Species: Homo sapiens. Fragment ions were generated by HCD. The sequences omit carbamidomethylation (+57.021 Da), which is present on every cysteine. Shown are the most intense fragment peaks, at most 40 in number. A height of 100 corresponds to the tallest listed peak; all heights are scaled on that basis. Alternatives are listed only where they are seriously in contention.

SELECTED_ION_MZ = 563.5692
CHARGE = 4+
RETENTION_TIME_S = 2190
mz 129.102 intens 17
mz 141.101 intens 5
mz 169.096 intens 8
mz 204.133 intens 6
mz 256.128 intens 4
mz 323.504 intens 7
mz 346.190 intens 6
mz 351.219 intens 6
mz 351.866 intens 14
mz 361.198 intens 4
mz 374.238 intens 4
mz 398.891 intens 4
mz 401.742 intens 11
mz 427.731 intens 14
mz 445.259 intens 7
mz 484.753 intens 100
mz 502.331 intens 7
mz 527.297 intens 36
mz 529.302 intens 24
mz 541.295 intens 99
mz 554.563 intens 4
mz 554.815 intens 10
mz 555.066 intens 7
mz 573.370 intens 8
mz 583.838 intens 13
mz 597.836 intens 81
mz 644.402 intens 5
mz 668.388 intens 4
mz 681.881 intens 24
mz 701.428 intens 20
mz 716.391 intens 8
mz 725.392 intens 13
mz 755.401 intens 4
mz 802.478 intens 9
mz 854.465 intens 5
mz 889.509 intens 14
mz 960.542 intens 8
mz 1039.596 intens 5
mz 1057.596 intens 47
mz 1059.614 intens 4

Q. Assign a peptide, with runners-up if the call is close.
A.
#1 RDGRGALQNIIPASTGAAKAVGK (very high)

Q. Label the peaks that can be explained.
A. 129.10 = y1-H2O; 141.10 = int PA-CO; 169.10 = int PA; 204.13 = y2; 256.13 = int PAS; 323.50 = b9³⁺; 351.22 = y8²⁺; 361.20 = b10³⁺; 374.24 = y4; 398.89 = b11³⁺; 401.74 = y9²⁺; 427.73 = b8²⁺; 445.26 = y10²⁺; 484.75 = b9²⁺; 502.33 = y5; 529.30 = y12²⁺; 541.30 = b10²⁺; 573.37 = y6; 597.84 = b11²⁺; 644.40 = y7; 681.88 = b13²⁺; 701.43 = y8; 716.39 = b14-H2O²⁺; 725.39 = b14²⁺; 802.48 = y9; 889.51 = y10; 960.54 = y11; 1057.60 = y12

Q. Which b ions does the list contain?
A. b8, b9, b10, b11, b13 and b14.

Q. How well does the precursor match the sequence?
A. theoretical_mz=563.5712; error=-3.5 ppm.